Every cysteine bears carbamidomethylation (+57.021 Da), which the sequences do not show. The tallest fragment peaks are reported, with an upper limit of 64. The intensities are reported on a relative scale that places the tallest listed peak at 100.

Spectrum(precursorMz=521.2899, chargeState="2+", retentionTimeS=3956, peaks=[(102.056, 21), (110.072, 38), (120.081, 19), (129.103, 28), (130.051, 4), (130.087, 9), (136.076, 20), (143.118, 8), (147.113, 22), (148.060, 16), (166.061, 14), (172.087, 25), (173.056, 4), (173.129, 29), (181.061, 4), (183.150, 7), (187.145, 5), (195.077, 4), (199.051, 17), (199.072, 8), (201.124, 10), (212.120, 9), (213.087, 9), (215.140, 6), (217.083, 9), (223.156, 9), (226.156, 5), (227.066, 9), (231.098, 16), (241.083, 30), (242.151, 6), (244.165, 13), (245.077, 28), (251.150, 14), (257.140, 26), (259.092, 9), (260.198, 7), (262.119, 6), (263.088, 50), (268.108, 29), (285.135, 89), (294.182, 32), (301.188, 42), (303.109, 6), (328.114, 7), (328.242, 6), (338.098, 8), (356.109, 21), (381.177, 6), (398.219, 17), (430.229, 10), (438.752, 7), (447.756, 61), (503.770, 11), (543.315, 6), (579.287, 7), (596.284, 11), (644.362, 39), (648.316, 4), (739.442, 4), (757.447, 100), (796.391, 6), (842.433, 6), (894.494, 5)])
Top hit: FHLTIEGPK
Confidence: very strong, 99%
Not ruled out: none
Mods: none; Theoretical neutral mass: 1040.5655 Da; Mass error: -0.2 ppm; Measured neutral mass: 1040.565 Da
Matched peaks:
m/z 757.45: y7
m/z 285.14: b2
m/z 447.76: y8^2
m/z 301.19: y3
m/z 644.36: y6
m/z 110.07: H immonium
m/z 129.10: y1-H2O
m/z 257.14: a2
m/z 147.11: y1
m/z 102.06: E immonium
m/z 120.08: F immonium
m/z 398.22: b3
m/z 251.15: internal-HL
m/z 244.17: y2
m/z 430.23: y4
m/z 223.16: internal-HL-CO
m/z 130.09: y1-NH3
m/z 438.75: y8-H2O^2
m/z 543.32: y5
m/z 215.14: internal-LT
m/z 187.15: internal-LT-CO
m/z 226.16: y2-H2O
m/z 739.44: y7-H2O

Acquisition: Proteolytic enzyme: trypsin. The fragmentation method was HCD.